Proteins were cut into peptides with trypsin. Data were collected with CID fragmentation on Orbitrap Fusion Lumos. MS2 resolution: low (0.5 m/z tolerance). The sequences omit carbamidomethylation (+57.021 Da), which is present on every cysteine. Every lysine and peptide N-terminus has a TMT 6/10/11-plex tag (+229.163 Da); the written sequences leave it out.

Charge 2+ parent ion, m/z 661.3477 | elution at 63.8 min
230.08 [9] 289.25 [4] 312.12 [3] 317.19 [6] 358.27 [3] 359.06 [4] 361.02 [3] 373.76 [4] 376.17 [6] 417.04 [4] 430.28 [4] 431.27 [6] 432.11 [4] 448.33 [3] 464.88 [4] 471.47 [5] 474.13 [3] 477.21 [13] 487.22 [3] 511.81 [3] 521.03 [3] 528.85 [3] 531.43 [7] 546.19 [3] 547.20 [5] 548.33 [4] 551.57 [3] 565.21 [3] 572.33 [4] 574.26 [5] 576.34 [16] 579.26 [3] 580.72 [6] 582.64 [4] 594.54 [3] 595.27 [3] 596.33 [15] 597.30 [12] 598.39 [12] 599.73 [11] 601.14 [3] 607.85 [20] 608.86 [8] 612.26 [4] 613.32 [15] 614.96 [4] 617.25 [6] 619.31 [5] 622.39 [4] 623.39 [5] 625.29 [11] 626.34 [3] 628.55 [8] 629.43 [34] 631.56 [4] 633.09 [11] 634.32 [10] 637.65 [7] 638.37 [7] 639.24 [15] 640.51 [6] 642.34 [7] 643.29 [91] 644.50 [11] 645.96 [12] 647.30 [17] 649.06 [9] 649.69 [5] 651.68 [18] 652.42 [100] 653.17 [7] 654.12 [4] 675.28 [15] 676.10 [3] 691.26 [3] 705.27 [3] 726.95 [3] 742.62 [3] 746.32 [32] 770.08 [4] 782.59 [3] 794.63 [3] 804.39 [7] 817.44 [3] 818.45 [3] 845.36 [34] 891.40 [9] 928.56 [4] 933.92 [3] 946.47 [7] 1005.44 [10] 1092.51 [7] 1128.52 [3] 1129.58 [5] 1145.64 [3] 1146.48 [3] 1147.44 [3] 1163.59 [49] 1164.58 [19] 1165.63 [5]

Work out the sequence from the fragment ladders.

Precursor neutral mass is 1320.681 Da (m/z 661.3477, charge state 2+).

Start at 19.018 (water plus a proton) and follow the y series from the C-terminus:
y 376.17: +357.15 = tentatively K(+229.16)
y 477.21: +101.04 = T
y 576.34: +99.13 = V
y 675.28: +98.94 = V
y 804.39: +129.11 = E
y 891.40: +87.01 = S
y 1005.44: +114.04 = N
Final y -> MH+: 316.25 = S with the terminal +229.16

For the b series, read from the N-terminus and start from a proton (1.007):
b1 317.19: +316.18 = S with the terminal +229.16
b2 431.27: +114.08 = N
b4 647.30: +216.03 = possibly D + T, or E + S (order not shown)
b5 746.32: +99.02 = V
b6 845.36: +99.04 = V
b7 946.47: +101.11 = T
b 1147.44: +200.97 = possibly N + S (order not shown)
Going from the last b ion to the whole peptide (MH+ minus water): 156.24 = R

Result: SNSEVVT<gap 200.97>R, incomplete where a mass is shown.

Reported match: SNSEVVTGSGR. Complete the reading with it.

200.97 Da is GSG, whose residues add up to 201.075.
Calculated mass 1320.684 Da; observed 1320.681 Da.

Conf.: 99%
What each peak is:
230.08  y5-H2O++
289.25  a1+
317.19  b1+
376.17  y4+
431.27  b2+
477.21  y5+
576.34  y6+
619.31  a4+
647.30  b4+
652.42  precursor-H2O++
675.28  y7+
676.10  y7+ 13C
746.32  b5+
804.39  y8+
817.44  a6+
845.36  b6+
891.40  y9+
946.47  b7+
1005.44  y10+
1129.58  b10-H2O+
1147.44  b10+